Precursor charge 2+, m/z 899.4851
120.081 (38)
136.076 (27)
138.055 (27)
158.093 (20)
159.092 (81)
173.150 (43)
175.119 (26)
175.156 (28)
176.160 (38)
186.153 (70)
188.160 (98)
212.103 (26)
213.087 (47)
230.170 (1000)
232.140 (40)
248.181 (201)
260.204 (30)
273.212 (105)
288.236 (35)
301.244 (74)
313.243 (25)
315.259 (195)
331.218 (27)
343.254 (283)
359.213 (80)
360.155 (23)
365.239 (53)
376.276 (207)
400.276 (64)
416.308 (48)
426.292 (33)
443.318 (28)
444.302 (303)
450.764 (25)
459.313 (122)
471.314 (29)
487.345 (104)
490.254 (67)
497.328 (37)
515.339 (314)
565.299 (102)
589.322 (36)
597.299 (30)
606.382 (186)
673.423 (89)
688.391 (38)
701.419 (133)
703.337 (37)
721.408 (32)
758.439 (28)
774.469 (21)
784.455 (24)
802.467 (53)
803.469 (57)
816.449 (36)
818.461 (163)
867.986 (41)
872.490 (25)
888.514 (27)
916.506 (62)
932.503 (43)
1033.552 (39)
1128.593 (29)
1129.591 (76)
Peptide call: (tmt)-LTAWTNPDFM(ox)K(tmt) (firm, 99%)
Mods: a TMT 6/10/11-plex tag on the N-terminus, oxidation on M10 and a TMT 6/10/11-plex tag on K11 | Chemical formula: C77[13C]8H130N16[15N]2O22S | Precursor error: +1.1 ppm | Backbone bonds with an ion: 8 of 10 | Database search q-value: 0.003 | Protein: Serpin family B member 9 (Serpinb9, A0A8I6A0T8) | Measured neutral mass: 1796.956 Da | Residues whose order the peaks leave open: P7-D8, F9-M10
Peak assignments: {"120.08": "imm F", "159.09": "imm W", "230.17": "whole tag", "315.26": "a1", "343.25": "b1", "360.16": "internal PDF", "376.28": "y1", "416.31": "a2", "426.29": "b2-H2O", "444.30": "b2", "459.31": "y2-CH4SO", "487.35": "a3", "497.33": "b3-H2O", "515.34": "b3", "606.38": "y3-CH4SO", "673.42": "a4", "701.42": "b4", "721.41": "y4-CH4SO", "774.47": "a5", "784.46": "b5-H2O", "802.47": "b5", "818.46": "y5-CH4SO", "888.51": "a6", "916.51": "b6", "932.50": "y6-CH4SO", "1033.55": "y7-CH4SO", "1128.59": "b8"}

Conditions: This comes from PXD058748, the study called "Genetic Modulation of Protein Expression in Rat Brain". Source species: Rattus norvegicus. The sample: material: whole brain. Digestion was done with trypsin. Mass spectrometer: Orbitrap Fusion. Fragmentation method: HCD.